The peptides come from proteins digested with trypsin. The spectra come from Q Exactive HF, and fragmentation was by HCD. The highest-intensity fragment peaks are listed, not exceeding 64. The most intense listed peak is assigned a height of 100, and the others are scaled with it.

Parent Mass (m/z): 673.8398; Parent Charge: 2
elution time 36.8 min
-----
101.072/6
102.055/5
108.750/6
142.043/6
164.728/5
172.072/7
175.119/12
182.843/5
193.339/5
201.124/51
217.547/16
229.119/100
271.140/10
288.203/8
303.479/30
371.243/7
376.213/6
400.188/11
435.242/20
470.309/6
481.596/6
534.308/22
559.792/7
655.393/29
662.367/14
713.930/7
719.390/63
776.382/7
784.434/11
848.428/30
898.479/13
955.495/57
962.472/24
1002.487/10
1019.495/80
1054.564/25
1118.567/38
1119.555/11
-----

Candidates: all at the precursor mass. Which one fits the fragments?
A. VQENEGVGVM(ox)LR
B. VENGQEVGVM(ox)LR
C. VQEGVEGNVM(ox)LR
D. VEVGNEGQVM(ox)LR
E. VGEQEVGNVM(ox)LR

Best fit: D
Matched b and y ions per candidate: 5 for A, 8 for B, 5 for C, 12 for D and 4 for E.

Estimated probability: 99%
Assigned peaks:
| m/z | ion |
|---|---|
| 175.119 | y1 |
| 288.203 | y2 |
| 435.242 | y3 |
| 534.308 | y4 |
| 662.367 | y5 |
| 719.390 | y6 |
| 848.428 | y7 |
| 962.472 | y8 |
| 1019.495 | y9 |
| 1118.567 | y10 |
| 559.792 | y10²⁺ |
| 229.119 | b2 |
| 371.243 | y3-CH4SO |
| 470.309 | y4-CH4SO |
| 655.393 | y6-CH4SO |
| 784.434 | y7-CH4SO |
| 898.479 | y8-CH4SO |
| 955.495 | y9-CH4SO |
| 1054.564 | y10-CH4SO |
| 201.124 | a2 |
| 172.072 | int. GN |
| 271.140 | int. VGN |
| 101.072 | imm. Q |
| 102.055 | imm. E |